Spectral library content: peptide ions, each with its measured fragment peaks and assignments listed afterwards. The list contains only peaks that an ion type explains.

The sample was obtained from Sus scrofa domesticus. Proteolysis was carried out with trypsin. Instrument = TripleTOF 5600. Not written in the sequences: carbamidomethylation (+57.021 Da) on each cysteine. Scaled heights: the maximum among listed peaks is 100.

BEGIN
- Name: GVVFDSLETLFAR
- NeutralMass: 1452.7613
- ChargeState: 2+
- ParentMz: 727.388
120.080|14.2 [imm F]
129.104|14.2 [a2]
256.163|28.5 [b3]
298.141|14.2 [internal DSL-H2O]
316.150|14.2 [internal DSL]
376.201|14.2 [y3-NH3]
506.312|21.4 [y4]
607.345|37.2 [y5]
849.482|21.8 [y7]
936.515|50.2 [y8]
1051.546|100.0 [y9]
1180.604|21.4 [y10-H2O]
1198.610|84.6 [y10]
1297.683|35.6 [y11]
END
P(correct): 99%

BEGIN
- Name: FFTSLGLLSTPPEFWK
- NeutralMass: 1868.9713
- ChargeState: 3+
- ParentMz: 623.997
120.081|23.3 [imm F]
249.121|4.3 [internal FT]
267.149|26.2 [a2]
295.142|4.3 [b2]
296.153|4.3 [y4-H2O++]
333.190|4.3 [y2]
443.721|6.5 [y7-H2O++]
471.224|8.7 [internal PPEF]
480.261|10.9 [y3]
635.314|13.0 [b6-H2O]
653.330|13.0 [b6]
706.363|27.6 [y5]
748.401|21.4 [b7-H2O]
766.414|6.5 [b7]
803.410|100.0 [y6]
887.442|4.3 [y7-NH3]
904.470|17.4 [y7]
948.505|8.7 [b9-H2O]
991.489|55.0 [y8]
1104.562|15.2 [y9]
END
P(correct): 99%